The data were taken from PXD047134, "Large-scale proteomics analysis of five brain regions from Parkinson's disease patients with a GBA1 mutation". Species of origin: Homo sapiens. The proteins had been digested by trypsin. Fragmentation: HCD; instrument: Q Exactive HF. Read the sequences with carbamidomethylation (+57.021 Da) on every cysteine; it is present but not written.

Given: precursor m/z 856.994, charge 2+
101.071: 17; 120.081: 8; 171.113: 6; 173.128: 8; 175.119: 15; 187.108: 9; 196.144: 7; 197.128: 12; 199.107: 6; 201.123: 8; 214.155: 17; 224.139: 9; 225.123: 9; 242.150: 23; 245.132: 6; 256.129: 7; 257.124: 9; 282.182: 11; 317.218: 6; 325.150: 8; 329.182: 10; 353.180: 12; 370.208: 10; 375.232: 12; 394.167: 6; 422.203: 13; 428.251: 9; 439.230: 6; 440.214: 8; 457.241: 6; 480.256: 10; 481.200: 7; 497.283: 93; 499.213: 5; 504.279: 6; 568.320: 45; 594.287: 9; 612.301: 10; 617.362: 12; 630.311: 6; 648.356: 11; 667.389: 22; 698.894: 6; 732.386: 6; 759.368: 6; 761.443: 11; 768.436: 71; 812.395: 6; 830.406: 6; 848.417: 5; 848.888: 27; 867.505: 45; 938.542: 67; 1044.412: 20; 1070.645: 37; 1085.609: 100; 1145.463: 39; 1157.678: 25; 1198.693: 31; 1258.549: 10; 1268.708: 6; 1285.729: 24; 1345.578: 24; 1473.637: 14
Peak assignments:
648.356	y_6
761.443	y_7
1070.645	y_10
1157.678	y_11
1285.729	y_12
187.108	b_2
428.251	b_4
1268.708	y_12-NH3
698.894	y_13-NH3(2+)
282.182	b_3-H2O
101.071	Q immonium
Best match: VSLQQSPLVLSSVVEK
Probability: 0.90
Elemental formula: C76H133N19O25; Monoisotopic mass: 1711.9720 Da; Bond coverage: 6 of 15; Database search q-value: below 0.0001; Protein: Protein piccolo (PCLO, Q9Y6V0); Species: Homo sapiens; Neutral mass: 1711.973 Da; Order not shown by the fragments: V1-S2, L3-Q4, P7-V9, S11-K16
Likely interfering peptide: SSGPTSLFAVTVAPPGAR [z=2] - y_1 175.119, y_5 497.283, y_6 568.320, b_7 630.311, y_7 667.389, y_8 768.436, b_9 848.417, y_9 867.505, y_10 938.542, y_11 1085.609, y_12 1198.693